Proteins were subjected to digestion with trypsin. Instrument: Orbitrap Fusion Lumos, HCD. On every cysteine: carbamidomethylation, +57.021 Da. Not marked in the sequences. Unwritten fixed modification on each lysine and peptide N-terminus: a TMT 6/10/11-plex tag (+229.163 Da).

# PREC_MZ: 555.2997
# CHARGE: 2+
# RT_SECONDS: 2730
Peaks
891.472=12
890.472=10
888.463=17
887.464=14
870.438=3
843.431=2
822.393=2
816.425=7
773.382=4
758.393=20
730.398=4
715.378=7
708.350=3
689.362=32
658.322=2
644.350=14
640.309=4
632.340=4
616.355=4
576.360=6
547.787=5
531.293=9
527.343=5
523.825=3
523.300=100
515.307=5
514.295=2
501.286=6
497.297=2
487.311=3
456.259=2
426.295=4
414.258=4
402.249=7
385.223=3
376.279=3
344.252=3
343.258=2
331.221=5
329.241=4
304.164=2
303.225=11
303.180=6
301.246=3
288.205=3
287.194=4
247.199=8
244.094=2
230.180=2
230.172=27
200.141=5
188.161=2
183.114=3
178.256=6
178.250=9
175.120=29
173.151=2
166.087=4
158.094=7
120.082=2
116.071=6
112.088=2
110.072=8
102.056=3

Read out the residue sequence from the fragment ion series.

The precursor at m/z 555.2997 with charge 2+ has a neutral mass of 1108.585 Da.

y-ion series, C-terminus onward, starting at 19.018 (water plus a proton):
y1 175.120: +156.102 = R
y2 288.205: +113.085 = L/I
y3 402.249: +114.044 = N
y4 531.293: +129.044 = E
y5 632.340: +101.047 = T
Gap between the last y ion and the whole peptide (MH+): 477.25 = maybe M(+15.99) + T, after taking off the terminal +229.16; order not shown

b-ion ladder, read starting at the N-terminus, from a single proton (1.007):
b1 331.221: +330.214 = T with the terminal +229.16
b(n) 708.350: +377.129 = an unread stretch
b(n) 822.393: +114.043 = N
Delta mass, final b ion to full peptide (MH+ minus water): 269.19 = maybe L/I + R; order not shown

b 331.221 plus y 632.340 differs from the neutral mass plus two protons by 147.04 = M(+15.99)

Matched to TM[Oxidation]TENIR, 1108.575 Da calc. The ladders do not distinguish L from I.

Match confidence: near certain, 99%
Identified fragments: {"y1+": 175.120, "y2+": 288.205, "y3+": 402.249, "y4+": 531.293, "y5+": 632.340, "b1+": 331.221, "b4+": 708.350, "b5+": 822.393, "y1-NH3+": 158.094, "y3-NH3+": 385.223, "y6-CH4SO+": 715.378, "b2-CH4SO+": 414.258, "b3-CH4SO+": 515.307, "b4-CH4SO+": 644.350, "b5-CH4SO+": 758.393, "a1+": 303.225, "precursor-CH4SO++": 523.300, "imm E": 102.056, "imm R-NH3": 112.088, "intact tag": 230.172}